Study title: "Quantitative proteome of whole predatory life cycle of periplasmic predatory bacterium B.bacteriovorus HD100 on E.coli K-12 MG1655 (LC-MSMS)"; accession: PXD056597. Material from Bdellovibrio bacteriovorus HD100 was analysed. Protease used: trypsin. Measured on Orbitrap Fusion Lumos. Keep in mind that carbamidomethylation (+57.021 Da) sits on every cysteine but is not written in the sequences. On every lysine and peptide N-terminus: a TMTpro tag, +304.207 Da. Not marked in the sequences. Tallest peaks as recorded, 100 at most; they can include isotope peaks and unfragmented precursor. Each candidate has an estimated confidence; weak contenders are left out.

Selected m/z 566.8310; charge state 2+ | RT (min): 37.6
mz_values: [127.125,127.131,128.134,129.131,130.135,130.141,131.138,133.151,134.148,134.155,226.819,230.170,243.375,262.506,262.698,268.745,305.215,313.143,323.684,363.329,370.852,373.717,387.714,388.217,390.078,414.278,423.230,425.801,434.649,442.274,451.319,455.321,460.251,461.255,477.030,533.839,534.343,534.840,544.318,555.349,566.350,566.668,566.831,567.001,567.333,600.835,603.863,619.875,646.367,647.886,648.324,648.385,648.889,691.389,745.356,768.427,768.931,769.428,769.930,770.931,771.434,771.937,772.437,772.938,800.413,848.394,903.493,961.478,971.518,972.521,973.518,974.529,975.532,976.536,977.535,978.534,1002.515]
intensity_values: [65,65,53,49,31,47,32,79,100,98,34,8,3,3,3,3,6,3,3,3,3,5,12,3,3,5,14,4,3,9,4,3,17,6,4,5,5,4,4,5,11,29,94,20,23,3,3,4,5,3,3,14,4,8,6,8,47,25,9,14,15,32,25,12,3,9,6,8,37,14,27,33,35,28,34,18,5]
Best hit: HFGQAIR (prob. 90%)
Elemental formula: C45[13C]7H82N14[15N]2O12
Theoretical neutral mass: 1131.6474 Da
Share of listed intensity explained: 54%
Bond coverage: 5 of 6
Order taken from the database: I6-R7
Explained peaks: 544.318 is y5, 691.389 is y6, 442.274 is b1, 646.367 is b3, 387.714 is b4 2+, 423.230 is b5 2+, 414.278 is a1, 566.831 is prec 2+, 305.215 is cleaved tag, 127.125 is reporter, 127.131 is reporter, 128.134 is reporter, 129.131 is reporter, 130.135 is reporter, 130.141 is reporter, 131.138 is reporter, 133.151 is reporter, 134.148 is reporter, 134.155 is reporter, 388.217 is b4 2+ iso1, 567.333 is prec 2+ iso1